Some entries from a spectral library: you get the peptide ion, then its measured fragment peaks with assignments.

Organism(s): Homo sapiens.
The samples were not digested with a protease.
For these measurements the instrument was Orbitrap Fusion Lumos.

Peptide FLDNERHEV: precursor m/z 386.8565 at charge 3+
120.081 = 100 [F immonium]
898.404 = 75 [y7]
783.377 = 39 [y6]
1011.488 = 36 [y8]
214.989 = 36
248.972 = 29
308.976 = 25
765.367 = 21 [y6-18]
799.336 = 20
912.421 = 18
229.119 = 16 [y2-18]
781.325 = 16
894.410 = 15
737.372 = 15
233.166 = 15 [a2]
652.282 = 14
624.287 = 12
669.334 = 10 [y5]
753.330 = 10
266.983 = 9
977.919 = 9
866.414 = 9
515.223 = 8 [DNER internal]
540.291 = 8 [y4]
881.379 = 7 [y7-17]
628.307 = 7
684.309 = 7
183.113 = 6
909.374 = 6
773.421 = 6
794.346 = 6
136.975 = 6
666.298 = 5
993.478 = 5 [y8-18]
203.103 = 5
154.985 = 5
537.255 = 4 [NERH internal]
230.962 = 4
201.124 = 4
440.701 = 4 [y7-18^2]
384.189 = 3 [y3]
110.072 = 3 [H immonium]
651.323 = 3 [y5-18]
233.000 = 3
764.299 = 3
635.255 = 3
241.161 = 3
884.440 = 3
638.302 = 3
863.367 = 3
679.318 = 2
509.260 = 2
103.055 = 2
400.195 = 2 [NER internal]
118.087 = 2 [y1]
230.078 = 2 [DN internal]
749.325 = 2
261.161 = 2 [b2]
607.261 = 2
178.151 = 1
267.110 = 1 [HE internal]
214.108 = 1
748.341 = 1
775.376 = 1 [b6]
185.056 = 1
880.394 = 1 [y7-18]
506.749 = 1
649.271 = 1
383.678 = 1 [y6-17^2]
908.389 = 1
634.272 = 1
523.264 = 1 [y4-17]
552.254 = 1 [ERHE internal]
570.265 = 1
Est. probability: 99%